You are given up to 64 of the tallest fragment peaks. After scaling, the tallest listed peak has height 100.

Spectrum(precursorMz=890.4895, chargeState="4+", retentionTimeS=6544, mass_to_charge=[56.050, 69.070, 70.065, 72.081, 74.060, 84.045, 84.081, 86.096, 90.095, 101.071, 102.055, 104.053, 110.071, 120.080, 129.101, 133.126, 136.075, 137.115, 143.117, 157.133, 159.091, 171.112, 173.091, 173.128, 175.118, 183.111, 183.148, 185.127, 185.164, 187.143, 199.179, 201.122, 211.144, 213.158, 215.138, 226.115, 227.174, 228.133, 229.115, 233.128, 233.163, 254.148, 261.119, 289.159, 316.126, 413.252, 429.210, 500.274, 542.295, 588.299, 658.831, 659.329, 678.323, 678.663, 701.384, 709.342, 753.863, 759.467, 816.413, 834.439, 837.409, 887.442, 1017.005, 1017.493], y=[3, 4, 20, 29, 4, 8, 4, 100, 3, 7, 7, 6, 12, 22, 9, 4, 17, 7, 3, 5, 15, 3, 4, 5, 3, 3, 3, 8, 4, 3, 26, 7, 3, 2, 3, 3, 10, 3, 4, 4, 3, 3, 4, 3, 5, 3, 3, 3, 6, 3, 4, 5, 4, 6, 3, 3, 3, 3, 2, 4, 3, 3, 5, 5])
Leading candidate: IIWELIKEKLIFPYVELDLHSYDLGIENR [highly likely, 90%]
Molecular formula: C169H260N38O46
Calculated mass: 3557.9174 Da
Precursor mass error: +3.2 ppm
Intensity explained: 74%
Bonds covered: 11 of 28
Residues whose order the peaks leave open: L5-F12, P13-V15, E16-D18, L19-Y22, G25-E27
Fragment annotation:
175.118: y_1
289.159: y_2
588.299: y_5
701.384: y_6
816.413: y_7
658.831: y_11^2
837.409: y_14^2
1017.005: y_17^2
678.323: y_17^3
227.174: b_2
413.252: b_3
542.295: b_4
199.179: a_2
143.117: int(LG-CO)
171.112: int(LG)
201.122: int(VE-CO)
229.115: int(VE)
233.128: int(PY-CO)
261.119: int(PY)
316.126: int(WE)
429.210: int(IWE)
70.065: Imm-P
72.081: Imm-V
84.045: Imm-E-H2O
84.081: Imm-K-NH3
86.096: Imm-L/I
102.055: Imm-E
110.071: Imm-H
120.080: Imm-F
136.075: Imm-Y
159.091: Imm-W
659.329: y_11^2 13C
678.663: y_17^3 13C

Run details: The biological material was derived from Homo sapiens. Peptides were generated by digestion with trypsin. Fragmentation by HCD.